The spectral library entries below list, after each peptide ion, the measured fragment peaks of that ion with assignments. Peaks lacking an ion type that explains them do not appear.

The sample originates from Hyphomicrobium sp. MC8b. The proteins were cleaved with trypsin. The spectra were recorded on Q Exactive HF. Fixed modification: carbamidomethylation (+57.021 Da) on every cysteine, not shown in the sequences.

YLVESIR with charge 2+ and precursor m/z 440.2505
	72.081|10 <immonium V>
	86.097|39 <immonium L/I>
	102.055|1 <immonium E>
	112.087|1 <immonium R-NH3>
	136.076|100 <immonium Y>
	158.093|6 <y1-NH3+>
	173.129|5 <SI-CO internal>
	175.119|15 <y1+>
	185.165|5 <LV-CO internal>
	201.123|7 <SI internal>
	213.160|1 <LV internal>
	229.118|3 <VE internal>
	249.160|45 <a2+>
	271.177|3 <y2-NH3+>
	277.155|10 <b2+>
	288.204|2 <y2+>
	298.141|3 <VES-H2O internal>
	316.150|3 <VES internal>
	358.210|3 <b3-H2O+>
	375.235|15 <y3+>
	486.268|3 <y4-H2O+>
	504.277|17 <y4+>
	603.345|40 <y5+>
	716.429|7 <y6+>
Conf.: 99%

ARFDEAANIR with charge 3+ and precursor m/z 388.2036
	84.045|44 <immonium E-H2O>
	86.097|66 <immonium L/I>
	87.056|5 <immonium N>
	88.040|10 <immonium D>
	102.055|36 <immonium E>
	112.088|15 <immonium R-NH3>
	115.087|19 <AA-CO internal>
	120.081|63 <immonium F>
	143.082|4 <AA internal>
	157.109|5 <y1-H2O+>
	158.093|24 <y1-NH3+>
	175.119|98 <y1+>
	186.087|22 <AN internal>
	211.119|59 <b2-NH3+>
	228.145|18 <b2+>
	263.102|6 <FD internal>
	270.193|4 <y2-H2O+>
	271.177|17 <y2-NH3+>
	288.204|25 <y2+>
	347.218|4 <a3+>
	375.214|4 <b3+>
	385.221|20 <y3-NH3+>
	402.246|56 <y3+>
	456.257|4 <y4-NH3+>
	473.283|81 <y4+>
	490.242|100 <b4+>
	544.319|16 <y5+>
	591.289|33 <a5+>
	619.283|66 <b5+>
	662.328|12 <a6+>
	690.321|15 <b6+>
Conf.: 99%

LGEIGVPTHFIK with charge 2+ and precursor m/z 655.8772
	102.055|36 <immonium E>
	110.071|59 <immonium H>
	120.081|17 <immonium F>
	129.102|51 <y1-H2O+>
	130.086|7 <y1-NH3+>
	143.117|14 <a2+>
	147.112|21 <y1+>
	159.077|4 <GE-CO internal>
	171.112|89 <b2+>
	187.071|31 <GE internal>
	197.128|17 <VP internal>
	215.139|14 <EI-CO internal>
	243.134|5 <EI internal>
	257.138|4 <HF-CO internal>
	270.179|6 <IGV internal>
	272.162|18 <a3+>
	285.135|16 <HF internal>
	300.155|92 <b3+>
	318.155|7 <PTH-H2O internal>
	336.164|23 <PTH internal>
	357.176|17 <GEIG internal>
	371.714|5 <y6++>
	398.219|6 <HFI internal>
	407.263|15 <y3+>
	483.234|48 <PTHF internal>
	544.322|26 <y4+>
	596.318|22 <PTHFI internal>
	724.411|6 <y6-H2O+>
	742.423|100 <y6+>
	841.492|6 <y7+>
	898.510|50 <y8+>
	1011.597|7 <y9+>
Conf.: 99%

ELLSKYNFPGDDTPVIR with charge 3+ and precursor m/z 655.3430
	136.076|7 <immonium Y>
	155.081|6 <PG internal>
	175.119|34 <y1+>
	197.128|44 <PV internal>
	198.122|6 <SK-H2O internal>
	215.139|88 <a2+>
	216.134|31 <SK internal>
	225.124|7 <b2-H2O+>
	242.664|7 <y4++>
	243.133|19 <b2+>
	270.107|14 <PGD internal>
	271.175|15 <y2-NH3+>
	278.113|17 <YN internal>
	288.202|5 <y2+>
	310.211|5 <PVI internal>
	338.206|5 <b3-H2O+>
	385.133|22 <PGDD internal>
	425.178|4 <YNF internal>
	467.294|8 <y4-NH3+>
	484.325|62 <y4+>
	485.252|15 <y9++>
	567.358|5 <y5-H2O+>
	585.370|100 <y5+>
	700.399|39 <y6+>
	716.395|6 <b6-H2O+>
	815.422|20 <y7+>
	830.436|15 <b7-H2O+>
	831.429|4 <b7-NH3+>
	872.446|73 <y8+>
	951.482|7 <y9-H2O+>
	969.500|93 <y9+>
	977.511|5 <b8-H2O+>
	1116.567|6 <y10+>
Conf.: 99%

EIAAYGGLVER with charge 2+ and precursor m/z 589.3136
	84.045|10 <immonium E-H2O>
	86.097|49 <immonium L/I>
	102.055|15 <a1+>
	112.087|3 <immonium R-NH3>
	115.086|9 <AA-CO internal>
	136.075|43 <immonium Y>
	143.082|5 <AA internal>
	158.092|10 <y1-NH3+>
	175.119|49 <y1+>
	215.139|100 <a2+>
	225.122|14 <b2-H2O+>
	228.133|10 <GGL internal>
	229.119|3 <VE internal>
	243.133|21 <b2+>
	278.115|6 <YGG internal>
	287.135|5 <y2-NH3+>
	296.160|49 <b3-H2O+>
	304.161|3 <y2+>
	314.171|14 <b3+>
	327.201|2 <GGLV internal>
	367.198|8 <b4-H2O+>
	386.205|6 <y3-NH3+>
	391.200|5 <YGGL internal>
	403.229|5 <y3+>
	573.336|13 <y5+>
	630.355|64 <y6+>
	793.417|51 <y7+>
	864.456|32 <y8+>
	935.492|53 <y9+>
Conf.: 99%